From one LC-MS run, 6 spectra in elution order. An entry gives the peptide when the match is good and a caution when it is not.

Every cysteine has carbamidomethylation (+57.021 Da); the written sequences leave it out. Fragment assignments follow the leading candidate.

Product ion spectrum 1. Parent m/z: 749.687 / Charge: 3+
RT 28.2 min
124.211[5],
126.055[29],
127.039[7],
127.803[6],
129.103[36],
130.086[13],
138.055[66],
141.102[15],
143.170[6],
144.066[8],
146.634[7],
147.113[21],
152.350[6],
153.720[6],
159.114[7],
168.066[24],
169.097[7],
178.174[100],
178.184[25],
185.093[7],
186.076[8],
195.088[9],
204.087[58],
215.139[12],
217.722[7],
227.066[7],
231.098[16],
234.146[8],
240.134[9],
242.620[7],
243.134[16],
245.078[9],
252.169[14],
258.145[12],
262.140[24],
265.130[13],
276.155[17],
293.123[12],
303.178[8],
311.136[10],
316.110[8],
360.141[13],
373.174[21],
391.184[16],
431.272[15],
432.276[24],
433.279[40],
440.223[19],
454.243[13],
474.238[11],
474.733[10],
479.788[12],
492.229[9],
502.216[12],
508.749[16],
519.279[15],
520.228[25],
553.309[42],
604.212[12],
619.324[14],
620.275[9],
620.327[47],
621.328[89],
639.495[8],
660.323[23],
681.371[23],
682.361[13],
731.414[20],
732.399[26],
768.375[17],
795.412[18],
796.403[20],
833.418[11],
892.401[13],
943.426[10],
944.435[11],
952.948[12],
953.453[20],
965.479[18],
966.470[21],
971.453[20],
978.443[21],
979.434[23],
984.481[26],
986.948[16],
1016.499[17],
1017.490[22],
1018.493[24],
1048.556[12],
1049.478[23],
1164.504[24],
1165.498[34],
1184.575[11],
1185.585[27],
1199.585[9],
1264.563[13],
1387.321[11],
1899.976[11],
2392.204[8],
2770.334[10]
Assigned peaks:
m/z 147.113: y(1) +K
m/z 276.155: y(2) +E
m/z 391.184: y(3) +D
m/z 519.279: y(4) +K
m/z 978.443: y(8)
m/z 1049.478: y(9) +A
m/z 1164.504: y(10) +D
m/z 454.243: b(4)
m/z 553.309: b(5) +V
m/z 681.371: b(6) +Q
m/z 796.403: b(7) +N(deam)
m/z 984.481: b(9) +TS
m/z 129.103: y(1)-H2O
m/z 130.086: y(1)-NH3
m/z 258.145: y(2)-H2O
m/z 373.174: y(3)-H2O
m/z 440.223: b(8)-H2O++
m/z 966.470: b(9)-H2O
m/z 1165.498: y(10) isotope
Peptide matches: {"RPEAVQN(deam)TSVDASEDQKDEK": "80%", "RPEAVQ(deam)NTSVDASEDQKDEK": "15%"}
Too few site-determining ions to place the modification firmly.

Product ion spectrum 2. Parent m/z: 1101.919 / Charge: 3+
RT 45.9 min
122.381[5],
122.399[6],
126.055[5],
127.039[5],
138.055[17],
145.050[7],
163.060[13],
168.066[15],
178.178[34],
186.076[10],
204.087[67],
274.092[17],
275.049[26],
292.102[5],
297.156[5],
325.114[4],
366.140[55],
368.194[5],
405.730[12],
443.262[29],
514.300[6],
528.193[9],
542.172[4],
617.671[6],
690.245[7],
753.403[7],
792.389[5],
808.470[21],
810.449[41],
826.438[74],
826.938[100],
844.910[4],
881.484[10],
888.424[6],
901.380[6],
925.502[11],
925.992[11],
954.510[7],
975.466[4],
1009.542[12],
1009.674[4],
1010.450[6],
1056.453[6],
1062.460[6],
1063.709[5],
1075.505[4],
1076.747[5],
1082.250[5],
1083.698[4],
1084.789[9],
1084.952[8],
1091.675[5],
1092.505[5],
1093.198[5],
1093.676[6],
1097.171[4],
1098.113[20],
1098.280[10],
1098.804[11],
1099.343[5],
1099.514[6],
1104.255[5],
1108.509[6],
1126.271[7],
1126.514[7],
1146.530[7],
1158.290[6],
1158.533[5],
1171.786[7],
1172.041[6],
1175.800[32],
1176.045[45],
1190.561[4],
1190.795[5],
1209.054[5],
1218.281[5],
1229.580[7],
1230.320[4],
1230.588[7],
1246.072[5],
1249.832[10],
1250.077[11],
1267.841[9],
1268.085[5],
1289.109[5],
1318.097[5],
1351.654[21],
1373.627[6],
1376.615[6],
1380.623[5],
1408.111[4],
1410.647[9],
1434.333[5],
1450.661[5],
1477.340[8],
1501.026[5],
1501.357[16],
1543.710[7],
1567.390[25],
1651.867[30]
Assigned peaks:
m/z 753.403: y(7)
m/z 826.438: b(8)
m/z 1651.867: b(16)
m/z 368.194: y(7)-H2O++
Peptide matches: {"ALPTLLGCLNGDAAQRSWAAAILGEAGAHLER with an M+1 precursor": "50%", "VAQEALETLQLEKRLSLLSHAGRPGSGGDDR": "15%", "ALPTLLGCLN(deam)GDAAQRSWAAAILGEAGAHLER": "5%", "other": "30%"}

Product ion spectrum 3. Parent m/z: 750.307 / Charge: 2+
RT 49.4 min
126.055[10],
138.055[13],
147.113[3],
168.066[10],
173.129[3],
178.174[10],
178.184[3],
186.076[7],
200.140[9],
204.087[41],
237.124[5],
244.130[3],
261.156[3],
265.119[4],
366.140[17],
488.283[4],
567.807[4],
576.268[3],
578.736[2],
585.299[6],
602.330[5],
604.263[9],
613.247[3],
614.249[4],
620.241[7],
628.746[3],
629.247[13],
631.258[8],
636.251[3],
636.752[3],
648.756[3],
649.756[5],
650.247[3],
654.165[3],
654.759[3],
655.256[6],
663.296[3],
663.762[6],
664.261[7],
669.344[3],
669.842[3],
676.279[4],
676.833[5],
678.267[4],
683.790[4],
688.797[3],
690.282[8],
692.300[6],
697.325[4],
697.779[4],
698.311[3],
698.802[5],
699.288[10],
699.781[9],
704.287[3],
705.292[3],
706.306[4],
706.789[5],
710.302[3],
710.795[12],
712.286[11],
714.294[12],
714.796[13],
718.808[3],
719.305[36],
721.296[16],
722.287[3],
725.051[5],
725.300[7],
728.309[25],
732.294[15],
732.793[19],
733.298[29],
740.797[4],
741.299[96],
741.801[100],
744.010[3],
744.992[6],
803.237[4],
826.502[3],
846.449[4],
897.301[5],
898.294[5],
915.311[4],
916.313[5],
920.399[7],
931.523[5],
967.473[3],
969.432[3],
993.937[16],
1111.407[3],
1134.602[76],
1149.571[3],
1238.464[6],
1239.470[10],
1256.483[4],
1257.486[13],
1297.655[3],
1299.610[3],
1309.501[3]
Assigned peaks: no assignments
Peptide matches: no reliable match

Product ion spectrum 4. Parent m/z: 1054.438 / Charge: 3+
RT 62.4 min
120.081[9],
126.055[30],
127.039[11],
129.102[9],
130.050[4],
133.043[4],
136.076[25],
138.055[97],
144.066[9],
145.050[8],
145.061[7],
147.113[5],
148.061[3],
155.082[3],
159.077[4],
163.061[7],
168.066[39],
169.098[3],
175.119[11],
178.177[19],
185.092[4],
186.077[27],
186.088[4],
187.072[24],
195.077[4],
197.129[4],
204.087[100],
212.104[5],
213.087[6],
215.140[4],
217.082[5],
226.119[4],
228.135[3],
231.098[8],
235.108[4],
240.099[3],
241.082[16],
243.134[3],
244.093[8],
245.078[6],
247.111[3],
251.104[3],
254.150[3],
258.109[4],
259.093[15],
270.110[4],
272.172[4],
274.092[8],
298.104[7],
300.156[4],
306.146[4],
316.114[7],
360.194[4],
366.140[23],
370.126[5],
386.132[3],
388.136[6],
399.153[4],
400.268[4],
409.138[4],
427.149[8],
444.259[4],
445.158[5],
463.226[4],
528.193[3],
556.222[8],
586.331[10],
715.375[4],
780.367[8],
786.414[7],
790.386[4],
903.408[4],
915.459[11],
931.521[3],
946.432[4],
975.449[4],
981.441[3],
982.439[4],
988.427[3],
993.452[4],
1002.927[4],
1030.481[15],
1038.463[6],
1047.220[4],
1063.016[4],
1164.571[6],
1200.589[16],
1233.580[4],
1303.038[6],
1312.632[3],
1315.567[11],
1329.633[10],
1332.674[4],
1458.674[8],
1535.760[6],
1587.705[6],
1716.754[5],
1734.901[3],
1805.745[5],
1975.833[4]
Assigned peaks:
m/z 147.113: y(1) +K
m/z 259.093: b(2) +EE
m/z 388.136: b(3) +E
m/z 445.158: b(4) +G
m/z 129.102: y(1)-H2O
m/z 241.082: b(2)-H2O
m/z 370.126: b(3)-H2O
m/z 427.149: b(4)-H2O
m/z 231.098: a(2)
Peptide matches: {"EEEGGEEEEAEGGEEETKSPPAEEAASPEK with an M+1 precursor": "55%", "other": "45%"}

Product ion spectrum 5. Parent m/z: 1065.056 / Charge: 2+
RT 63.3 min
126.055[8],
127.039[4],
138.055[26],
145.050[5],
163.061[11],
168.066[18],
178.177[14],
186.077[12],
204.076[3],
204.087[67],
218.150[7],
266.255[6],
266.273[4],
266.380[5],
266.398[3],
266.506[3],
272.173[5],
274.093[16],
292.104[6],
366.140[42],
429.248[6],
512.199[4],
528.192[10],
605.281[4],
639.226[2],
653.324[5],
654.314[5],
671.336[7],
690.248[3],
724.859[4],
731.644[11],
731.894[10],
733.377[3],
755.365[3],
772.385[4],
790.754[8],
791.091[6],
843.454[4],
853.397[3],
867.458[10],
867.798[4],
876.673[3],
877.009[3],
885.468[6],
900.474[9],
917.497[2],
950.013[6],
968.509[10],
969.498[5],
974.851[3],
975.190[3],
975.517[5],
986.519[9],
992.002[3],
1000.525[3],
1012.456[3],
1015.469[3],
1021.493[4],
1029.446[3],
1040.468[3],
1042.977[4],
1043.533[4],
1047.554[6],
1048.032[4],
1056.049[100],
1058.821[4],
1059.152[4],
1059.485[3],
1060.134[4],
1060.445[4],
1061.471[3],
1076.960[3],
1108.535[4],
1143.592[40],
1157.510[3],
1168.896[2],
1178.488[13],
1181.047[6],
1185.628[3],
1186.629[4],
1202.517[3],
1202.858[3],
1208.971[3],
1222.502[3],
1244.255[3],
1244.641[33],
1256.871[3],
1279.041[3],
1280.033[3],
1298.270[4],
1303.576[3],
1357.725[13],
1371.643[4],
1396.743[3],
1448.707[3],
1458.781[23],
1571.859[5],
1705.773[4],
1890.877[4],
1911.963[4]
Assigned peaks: no assignments
Peptide matches: no peptide assigned

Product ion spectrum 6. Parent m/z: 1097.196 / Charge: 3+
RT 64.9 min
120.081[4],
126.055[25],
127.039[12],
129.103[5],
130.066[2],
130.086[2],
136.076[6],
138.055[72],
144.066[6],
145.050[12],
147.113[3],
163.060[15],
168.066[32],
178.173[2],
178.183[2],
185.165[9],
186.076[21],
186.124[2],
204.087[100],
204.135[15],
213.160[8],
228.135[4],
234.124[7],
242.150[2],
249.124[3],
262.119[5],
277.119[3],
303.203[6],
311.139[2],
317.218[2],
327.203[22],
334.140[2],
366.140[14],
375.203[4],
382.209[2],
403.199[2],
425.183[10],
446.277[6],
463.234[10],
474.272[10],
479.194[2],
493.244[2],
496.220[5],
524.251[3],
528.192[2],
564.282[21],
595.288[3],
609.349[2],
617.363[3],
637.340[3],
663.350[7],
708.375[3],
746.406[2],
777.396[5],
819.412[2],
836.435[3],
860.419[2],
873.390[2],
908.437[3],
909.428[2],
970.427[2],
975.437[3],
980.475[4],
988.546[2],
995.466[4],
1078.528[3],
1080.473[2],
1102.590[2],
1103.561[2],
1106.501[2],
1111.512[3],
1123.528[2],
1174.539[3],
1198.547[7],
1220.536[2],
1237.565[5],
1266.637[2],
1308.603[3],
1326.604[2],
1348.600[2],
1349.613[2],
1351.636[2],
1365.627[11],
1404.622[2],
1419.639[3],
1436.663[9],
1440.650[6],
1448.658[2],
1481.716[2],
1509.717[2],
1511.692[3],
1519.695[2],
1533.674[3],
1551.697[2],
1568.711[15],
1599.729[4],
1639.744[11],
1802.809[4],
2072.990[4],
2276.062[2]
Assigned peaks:
m/z 147.113: y(1) +K
m/z 317.218: y(3) +GL
m/z 617.363: y(6) +SNV
m/z 746.406: y(7) +E
m/z 1103.561: y(10) +DLQ(deam)
m/z 1481.716: y(13) +NTY
m/z 277.119: b(2) +FE
m/z 334.140: b(3) +G
m/z 970.427: b(9)
m/z 1351.636: b(13)
m/z 129.103: y(1)-H2O
m/z 130.086: y(1)-NH3
m/z 1080.473: b(10)-H2O
m/z 249.124: a(2)
m/z 120.081: imm F
m/z 136.076: imm Y
Peptide matches: {"FEGEPATHTQPGVQLQSNTYDLQ(deam)ESNVGLK with an M+1 precursor": "70%", "FEGEPATHTQPGVQ(deam)LQSNTYDLQ(deam)ESNVGLK": "10%", "FEGEPATHTQPGVQLQ(deam)SNTYDLQ(deam)ESNVGLK": "10%"}

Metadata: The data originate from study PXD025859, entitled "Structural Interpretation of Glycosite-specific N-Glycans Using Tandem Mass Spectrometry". enzyme=trypsin. Instrument: Orbitrap Fusion Lumos (fragmentation by HCD).